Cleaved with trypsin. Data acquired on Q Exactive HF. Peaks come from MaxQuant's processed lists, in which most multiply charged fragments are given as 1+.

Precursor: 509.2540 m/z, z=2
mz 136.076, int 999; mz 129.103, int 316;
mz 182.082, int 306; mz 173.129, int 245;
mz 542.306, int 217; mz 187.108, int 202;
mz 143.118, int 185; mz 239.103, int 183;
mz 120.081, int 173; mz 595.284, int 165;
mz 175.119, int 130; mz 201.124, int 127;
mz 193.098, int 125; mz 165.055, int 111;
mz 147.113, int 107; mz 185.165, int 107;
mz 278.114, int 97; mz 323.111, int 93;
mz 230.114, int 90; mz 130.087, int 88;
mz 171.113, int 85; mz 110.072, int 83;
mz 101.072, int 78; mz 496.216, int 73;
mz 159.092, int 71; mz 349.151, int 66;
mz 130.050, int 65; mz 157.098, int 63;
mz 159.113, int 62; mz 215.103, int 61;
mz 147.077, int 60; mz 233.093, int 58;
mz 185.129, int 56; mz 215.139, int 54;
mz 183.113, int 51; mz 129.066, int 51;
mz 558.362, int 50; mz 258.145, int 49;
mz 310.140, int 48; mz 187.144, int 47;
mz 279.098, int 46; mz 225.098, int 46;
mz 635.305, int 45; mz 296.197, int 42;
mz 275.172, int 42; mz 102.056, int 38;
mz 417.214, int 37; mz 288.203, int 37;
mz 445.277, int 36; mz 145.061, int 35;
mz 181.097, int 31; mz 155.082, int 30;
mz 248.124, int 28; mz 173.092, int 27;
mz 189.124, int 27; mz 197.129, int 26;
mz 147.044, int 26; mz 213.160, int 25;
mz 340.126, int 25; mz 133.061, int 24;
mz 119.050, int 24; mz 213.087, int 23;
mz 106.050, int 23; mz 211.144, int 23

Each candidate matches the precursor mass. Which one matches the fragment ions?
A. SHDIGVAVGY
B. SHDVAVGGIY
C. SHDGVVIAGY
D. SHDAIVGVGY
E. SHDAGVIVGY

Option C. Per candidate, the matched b and y ions number 4 for A, 3 for B, 7 for C, 4 for D and 4 for E.

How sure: 0.99
Labelled peaks: 136.076 (imm. Y) | 182.082 (y1) | 239.103 (y2) | 595.284 (b6) | 110.072 (imm. H) | 496.216 (b5) | 310.140 (y3) | 225.098 (b2) | 340.126 (b3)